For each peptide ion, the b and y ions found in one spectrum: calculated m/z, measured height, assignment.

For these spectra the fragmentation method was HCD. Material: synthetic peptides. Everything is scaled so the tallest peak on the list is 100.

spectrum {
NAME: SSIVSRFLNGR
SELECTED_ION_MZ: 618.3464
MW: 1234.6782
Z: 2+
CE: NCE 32
mass/charge  Int.  ion
175.119  100  y1
288.155  88  b3
606.336  74  y5
1004.552  36  b9
1061.574  36  b10
175.071  30  b2
630.357  30  b6
232.140  28  y2
346.183  26  y3
459.267  24  y4
387.224  20  b4
890.509  20  b8
474.772  16  y8(2+)
574.830  14  y10(2+)
777.425  14  b7
531.314  12  y9(2+)
948.537  12  y8
474.256  8  b5
381.722  6  y6(2+)
}

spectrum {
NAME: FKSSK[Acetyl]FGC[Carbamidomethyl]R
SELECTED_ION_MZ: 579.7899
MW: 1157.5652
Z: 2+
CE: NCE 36
mass/charge  Int.  ion
883.409  100  y7
796.377  24  y6
506.256  12  y8(2+)
276.171  10  b2
539.240  10  y4
175.119  7  y1
709.345  7  y5
392.171  6  y3
363.203  4  b3
1011.504  3  y8
}

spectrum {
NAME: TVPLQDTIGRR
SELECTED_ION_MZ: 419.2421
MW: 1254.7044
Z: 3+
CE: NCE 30
mass/charge  Int.  ion
528.301  100  y9(2+)
479.775  26  y8(2+)
423.233  20  y7(2+)
201.123  11  b2
301.690  10  y5(2+)
175.119  8  y1
602.373  4  y5
359.204  3  y6(2+)
388.242  1  y3
717.400  1  y6
845.459  1  y7
}

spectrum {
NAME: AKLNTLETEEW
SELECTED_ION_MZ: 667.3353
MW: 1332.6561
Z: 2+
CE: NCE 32
mass/charge  Int.  ion
205.097  100  y1
1129.573  32  b10
1000.531  25  b9
770.441  17  b7
334.140  13  y2
641.398  13  b6
871.488  13  b8
200.139  12  b2
528.314  10  b5
427.266  7  b4
}

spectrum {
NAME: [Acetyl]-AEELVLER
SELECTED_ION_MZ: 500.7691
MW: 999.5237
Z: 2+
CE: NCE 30
mass/charge  Int.  ion
516.314  100  y4
417.246  76  y3
629.398  60  y5
372.140  59  b3
758.441  54  y6
175.119  39  y1
485.224  31  b4
243.098  30  b2
304.162  24  y2
584.293  9  b5
887.483  7  y7
444.245  4  y7(2+)
}

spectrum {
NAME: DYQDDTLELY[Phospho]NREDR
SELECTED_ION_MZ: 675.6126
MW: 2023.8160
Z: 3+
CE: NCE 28
mass/charge  Int.  ion
809.841  100  y12(2+)
752.327  35  y11(2+)
694.814  31  y10(2+)
873.870  24  y13(2+)
175.119  18  y1
587.748  15  y8(2+)
644.290  15  y9(2+)
279.098  14  b2
523.227  11  y7(2+)
1045.446  5  y7
}

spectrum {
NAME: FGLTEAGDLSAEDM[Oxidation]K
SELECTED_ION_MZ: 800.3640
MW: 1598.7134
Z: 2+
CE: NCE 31
mass/charge  Int.  ion
1052.456  100  y10
981.419  99  y9
205.097  78  b2
294.148  72  y2
696.287  66  y6
609.255  44  y5
409.175  43  y3
1181.499  43  y11
809.371  42  y7
1282.547  40  y12
318.181  39  b3
538.218  33  y4
419.229  27  b4
924.398  22  y8
791.357  19  b8
548.271  12  b5
147.113  11  y1
619.309  7  b6
1452.652  3  y14
676.330  2  b7
904.441  2  b9
1395.631  2  y13
1453.615  2  b14
698.319  1  y13(2+)
}

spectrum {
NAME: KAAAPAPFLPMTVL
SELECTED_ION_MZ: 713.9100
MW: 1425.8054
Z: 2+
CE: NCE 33
mass/charge  Int.  ion
867.509  100  b9
754.425  18  b8
510.303  17  b6
560.311  17  y5
231.170  16  y2
342.214  14  b4
482.784  13  b10(2+)
434.258  9  b9(2+)
1095.602  8  b11
1196.650  8  b12
304.182  4  b7(2+)
377.716  4  b8(2+)
439.266  4  b5
598.828  4  b12(2+)
132.102  3  y1
271.176  3  b3
332.218  3  y3
673.395  2  y6
548.305  1  b11(2+)
}

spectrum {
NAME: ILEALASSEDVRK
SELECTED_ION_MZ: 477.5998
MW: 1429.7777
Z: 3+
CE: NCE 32
mass/charge  Int.  ion
820.416  100  y7
891.453  97  y8
402.282  51  y3
733.384  42  y6
227.175  38  b2
446.230  29  y8(2+)
602.812  28  y11(2+)
502.772  26  y9(2+)
538.291  24  y10(2+)
410.712  23  y7(2+)
1004.537  23  y9
517.309  17  y4
367.196  16  y6(2+)
646.352  16  y5
659.354  16  y12(2+)
1075.574  15  y10
303.214  8  y2
427.255  8  b4
147.113  5  y1
356.218  5  b3
323.680  1  y5(2+)
1204.617  1  y11
}

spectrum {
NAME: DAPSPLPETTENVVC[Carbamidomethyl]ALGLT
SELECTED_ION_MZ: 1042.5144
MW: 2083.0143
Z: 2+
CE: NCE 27
mass/charge  Int.  ion
581.293  100  b6
1450.706  51  b14
1351.638  47  b13
371.156  32  b4
1252.569  20  b12
634.323  17  y6
1503.736  15  y14
403.255  14  y4
233.150  12  y2
807.388  12  b8
908.436  12  b9
1681.774  12  b16
284.124  10  b3
468.209  10  b5
1138.526  9  b11
474.292  7  y5
290.171  6  y3
1009.484  6  b10
733.391  5  y7
1610.737  5  b15
1794.858  5  b17
120.066  4  y1
1851.879  4  b18
187.071  3  b2
678.346  3  b7
1713.873  3  y16
}

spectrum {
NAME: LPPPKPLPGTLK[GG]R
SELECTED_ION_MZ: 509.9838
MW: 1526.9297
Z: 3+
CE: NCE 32
mass/charge  Int.  ion
659.404  100  y11(2+)
995.600  25  y8
785.463  22  y6
393.235  16  y6(2+)
211.144  10  b2
610.877  10  y10(2+)
688.410  9  y5
533.345  6  b5
562.351  6  y9(2+)
631.389  6  y4
630.397  5  b6
175.119  4  y1
498.303  4  y8(2+)
530.341  4  y3
315.702  3  b6(2+)
1123.695  3  y9
1220.747  3  y10
267.176  2  b5(2+)
417.257  2  y2
898.547  2  y7
}